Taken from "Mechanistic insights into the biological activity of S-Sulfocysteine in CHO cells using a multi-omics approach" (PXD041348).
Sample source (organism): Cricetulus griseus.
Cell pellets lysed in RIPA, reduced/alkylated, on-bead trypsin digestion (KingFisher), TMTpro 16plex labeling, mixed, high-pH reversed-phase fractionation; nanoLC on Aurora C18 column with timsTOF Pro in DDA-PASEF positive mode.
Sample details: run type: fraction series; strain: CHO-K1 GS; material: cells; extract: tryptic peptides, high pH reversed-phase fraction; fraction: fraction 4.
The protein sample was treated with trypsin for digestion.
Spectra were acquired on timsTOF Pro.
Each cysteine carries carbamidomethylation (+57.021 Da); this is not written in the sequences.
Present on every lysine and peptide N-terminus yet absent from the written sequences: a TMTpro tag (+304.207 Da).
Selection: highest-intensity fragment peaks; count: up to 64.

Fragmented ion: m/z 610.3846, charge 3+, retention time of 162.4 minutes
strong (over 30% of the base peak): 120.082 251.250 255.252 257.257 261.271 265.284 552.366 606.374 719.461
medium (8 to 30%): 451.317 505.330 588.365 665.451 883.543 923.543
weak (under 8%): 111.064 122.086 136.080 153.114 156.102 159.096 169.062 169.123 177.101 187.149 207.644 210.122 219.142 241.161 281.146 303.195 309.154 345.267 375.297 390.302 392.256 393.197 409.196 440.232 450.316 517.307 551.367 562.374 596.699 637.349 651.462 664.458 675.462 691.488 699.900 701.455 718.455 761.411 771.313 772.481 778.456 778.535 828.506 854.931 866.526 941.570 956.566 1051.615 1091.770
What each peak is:
mz,ion
451.317,y1 +K
552.366,y2 +T
665.451,y3 +L
778.535,y4 +L
505.330,b2 +SL
606.374,b3 +T
719.461,b4 +L
866.526,b5 +F
923.543,b6 +G
1051.615,b7 +Q
588.365,b3-H2O
701.455,b4-H2O
120.082,Imm-F
Rank 1: SLTLFGQLLTK (confidence 99%)
PTMs: only the fixed ones | Calculated mass: 1828.1319 Da | Precursor mass error: +0.0 ppm | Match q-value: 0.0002 | Stretches of unproven order: S1-L2